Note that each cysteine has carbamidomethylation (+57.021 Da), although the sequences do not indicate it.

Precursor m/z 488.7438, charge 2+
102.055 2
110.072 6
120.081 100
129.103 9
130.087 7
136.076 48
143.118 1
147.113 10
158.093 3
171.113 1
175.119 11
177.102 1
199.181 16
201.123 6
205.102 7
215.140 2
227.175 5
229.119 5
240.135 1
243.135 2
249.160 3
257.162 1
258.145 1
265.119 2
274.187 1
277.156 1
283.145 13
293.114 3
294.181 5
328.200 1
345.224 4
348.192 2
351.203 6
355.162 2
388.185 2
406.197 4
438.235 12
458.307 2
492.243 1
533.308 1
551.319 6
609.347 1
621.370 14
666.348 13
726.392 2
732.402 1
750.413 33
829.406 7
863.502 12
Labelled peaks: 147.113 is y1 | 294.181 is y2 | 351.203 is y3 | 438.235 is y4 | 551.319 is y5 | 666.348 is y6 | 829.406 is y7 | 129.103 is y1-18 | 130.087 is y1-17 | 277.156 is y2-17 | 533.308 is y5-18 | 283.145 is a2 | 201.123 is int LS | 229.119 is int DL | 240.135 is int LSG-18 | 258.145 is int LSG | 120.081 is imm(F) | 136.076 is imm(Y)
Assignment: FYDLSGFK
Confidence in the match: 99%
Lower-ranked matches: none
PTMs: none; Calculated mass: 975.4702 Da; Intensity explained: 63%; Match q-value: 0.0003; Measured neutral mass: 975.473 Da
Apparently also in the isolation window: IIEYLAVR, charge 2, m/z 488.80; its peaks: 175.119 is y1 | 227.175 is b2 | 274.187 is y2 | 345.224 is y3 | 458.307 is y4 | 621.370 is y5 | 750.413 is y6 | 863.502 is y7

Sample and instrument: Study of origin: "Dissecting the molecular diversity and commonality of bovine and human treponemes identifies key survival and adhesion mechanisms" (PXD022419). Experimental condition: organism: Treponema pedis; material: cell pellet. Protease used: trypsin. MS used: Q Exactive.